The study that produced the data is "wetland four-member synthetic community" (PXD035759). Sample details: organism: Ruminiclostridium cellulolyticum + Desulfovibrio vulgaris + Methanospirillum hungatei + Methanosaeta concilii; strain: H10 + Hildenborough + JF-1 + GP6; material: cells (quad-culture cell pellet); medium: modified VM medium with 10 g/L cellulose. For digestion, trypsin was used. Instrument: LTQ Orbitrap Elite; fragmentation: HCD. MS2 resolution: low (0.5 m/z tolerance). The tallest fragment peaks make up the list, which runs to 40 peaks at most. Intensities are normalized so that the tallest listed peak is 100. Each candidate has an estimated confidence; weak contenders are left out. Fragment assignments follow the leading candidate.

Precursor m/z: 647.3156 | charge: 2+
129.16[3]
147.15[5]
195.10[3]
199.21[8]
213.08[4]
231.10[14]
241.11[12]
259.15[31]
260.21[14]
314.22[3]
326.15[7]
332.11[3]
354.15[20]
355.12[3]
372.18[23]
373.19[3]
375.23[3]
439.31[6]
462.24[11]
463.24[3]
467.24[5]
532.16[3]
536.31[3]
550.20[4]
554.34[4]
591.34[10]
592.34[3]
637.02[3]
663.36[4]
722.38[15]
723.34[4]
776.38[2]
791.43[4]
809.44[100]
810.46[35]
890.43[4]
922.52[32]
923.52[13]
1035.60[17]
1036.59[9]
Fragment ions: y1-H2O at 129.16, y1 at 147.15, a2 at 231.10, b2-H2O at 241.11, b2 at 259.15, y2 at 260.21, b3-H2O at 354.15, b3-H2O 13C at 355.12, b3 at 372.18, b3 13C at 373.19, y3 at 375.23, y4 at 462.24, y4 13C at 463.24, b4-H2O at 467.24, b5-H2O at 554.34, y5 at 591.34, y5 13C at 592.34, y6 at 722.38, y6 13C at 723.34, y7-H2O at 791.43, y7 at 809.44, y7 13C at 810.46, y8 at 922.52, y8 13C at 923.52, y9 at 1035.60, y9 13C at 1036.59
What it could be:
#1 EELISMESDIK - 99%
Formula: C54H92N12O22S
Monoisotopic mass: 1292.6170 Da
Precursor mass error: -0.3 ppm
Cleavages seen: 9 of 10
Protein match: Flagellar Assembly Protein A N-terminal region domain-containing protein (Ccel_2021, B8I3M4)
Position in protein: 347-357
Taxon: Ruminiclostridium cellulolyticum